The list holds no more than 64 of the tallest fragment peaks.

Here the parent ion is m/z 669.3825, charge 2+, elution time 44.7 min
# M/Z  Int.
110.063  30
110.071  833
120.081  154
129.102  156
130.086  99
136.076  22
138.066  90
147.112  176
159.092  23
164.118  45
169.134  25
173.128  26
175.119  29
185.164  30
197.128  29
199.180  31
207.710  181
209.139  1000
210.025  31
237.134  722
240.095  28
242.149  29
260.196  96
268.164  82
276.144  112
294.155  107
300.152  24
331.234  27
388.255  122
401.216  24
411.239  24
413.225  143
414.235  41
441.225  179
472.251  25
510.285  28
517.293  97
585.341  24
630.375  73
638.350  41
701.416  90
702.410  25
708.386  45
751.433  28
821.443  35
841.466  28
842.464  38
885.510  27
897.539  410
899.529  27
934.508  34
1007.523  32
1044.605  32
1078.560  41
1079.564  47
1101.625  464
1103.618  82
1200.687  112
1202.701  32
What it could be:
#1 HVGFPVALEGALK [almost certain, 99%]
Modified residues: none
Chemical formula: C63H100N16O16
Calculated mass: 1336.7503 Da
Precursor error: +0.1 ppm
Explained intensity: 84%
Source protein: Glutamine--fructose-6-phosphate aminotransferase [isomerizing] (glmS, A0A9R0NRC8)
Taxon: Amycolatopsis mediterranei
Matched peaks:
ion	m/z
imm. H	110.071
imm. F	120.081
y1-H2O+	129.102
y1-NH3+	130.086
y1+	147.112
internal-PV-CO	169.134
internal-PV	197.128
a2+	209.139
b2+	237.134
internal-GAL	242.149
y2+	260.196
internal-PVA	268.164
b3-H2O+	276.144
b3+	294.155
internal-LEG	300.152
y3+	331.234
y4+	388.255
internal-VGFP	401.216
b8++	411.239
a4+	413.225
b4+	441.225
y5+	517.293
y6+	630.375
y7+	701.416
b7+	708.386
y9+	897.539
b10+	1007.523
y10+	1044.605
b11+	1078.560
b11+ 13C	1079.564
y11+	1101.625
y12+	1200.687

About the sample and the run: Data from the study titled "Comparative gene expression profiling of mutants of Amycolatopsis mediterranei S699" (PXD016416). organism=Amycolatopsis mediterranei S699. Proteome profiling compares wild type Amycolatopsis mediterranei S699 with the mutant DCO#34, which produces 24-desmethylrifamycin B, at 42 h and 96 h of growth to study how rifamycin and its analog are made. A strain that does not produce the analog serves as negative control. The digest was prepared with trypsin. Mass spectrometer: Q Exactive.